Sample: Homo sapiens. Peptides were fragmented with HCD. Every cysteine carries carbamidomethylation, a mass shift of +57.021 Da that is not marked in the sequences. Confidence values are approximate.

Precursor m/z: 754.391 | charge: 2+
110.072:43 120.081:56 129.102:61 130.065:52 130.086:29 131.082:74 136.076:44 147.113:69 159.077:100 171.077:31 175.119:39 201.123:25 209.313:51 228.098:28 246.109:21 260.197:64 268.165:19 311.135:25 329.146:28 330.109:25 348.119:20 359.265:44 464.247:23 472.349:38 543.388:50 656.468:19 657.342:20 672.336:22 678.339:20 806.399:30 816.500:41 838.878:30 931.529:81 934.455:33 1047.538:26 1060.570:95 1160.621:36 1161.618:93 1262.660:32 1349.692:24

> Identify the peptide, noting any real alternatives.
SASTTEDCIALVLK
Assignment confidence: firm

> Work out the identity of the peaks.
147.113 [y1] | 260.197 [y2] | 359.265 [y3] | 472.349 [y4] | 543.388 [y5] | 656.468 [y6] | 816.500 [y7] | 931.529 [y8] | 1060.570 [y9] | 1161.618 [y10] | 1262.660 [y11] | 1349.692 [y12] | 159.077 [b2] | 246.109 [b3] | 129.102 [y1-H2O] | 130.086 [y1-NH3] | 228.098 [b3-H2O] | 329.146 [b4-H2O] | 131.082 [a2]